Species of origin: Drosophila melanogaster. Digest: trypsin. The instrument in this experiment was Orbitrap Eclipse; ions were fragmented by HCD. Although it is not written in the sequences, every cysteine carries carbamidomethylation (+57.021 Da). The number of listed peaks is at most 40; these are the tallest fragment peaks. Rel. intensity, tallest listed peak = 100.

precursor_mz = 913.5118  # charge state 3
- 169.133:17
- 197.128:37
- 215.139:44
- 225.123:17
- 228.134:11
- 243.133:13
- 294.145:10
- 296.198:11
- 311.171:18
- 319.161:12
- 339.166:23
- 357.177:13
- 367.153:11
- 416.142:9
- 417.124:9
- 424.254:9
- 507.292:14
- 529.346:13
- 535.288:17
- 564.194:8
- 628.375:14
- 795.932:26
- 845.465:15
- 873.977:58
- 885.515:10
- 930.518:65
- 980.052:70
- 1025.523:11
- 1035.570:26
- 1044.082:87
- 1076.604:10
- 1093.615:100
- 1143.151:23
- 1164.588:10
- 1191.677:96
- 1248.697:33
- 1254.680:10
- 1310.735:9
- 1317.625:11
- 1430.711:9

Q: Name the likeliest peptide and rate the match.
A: EINPVVQVLGVGYDRTLGGLEIQLR (prob. 99%)

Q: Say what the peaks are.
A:
y20²⁺	1093.615
y22²⁺	1191.677
y19²⁺	1044.082
y18²⁺	980.052
y17²⁺	930.518
y16²⁺	873.977
a2	215.139
int PV	197.128
y23²⁺	1248.697
y19-NH3²⁺	1035.570
y14²⁺	795.932
b3-H2O	339.166
y21²⁺	1143.151
int NPV	311.171
b5-H2O	535.288
int PV-CO	169.133
b2-H2O	225.123
y15²⁺	845.465
y11²⁺	628.375
b2	243.133
y4	529.346
b3	357.177
int IN	228.134
int PVV	296.198
y8	885.515
int INPV	424.254

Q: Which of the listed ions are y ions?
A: y4, y8, y11, y14, y15, y16, y17, y18, y19, y20, y21, y22 and y23.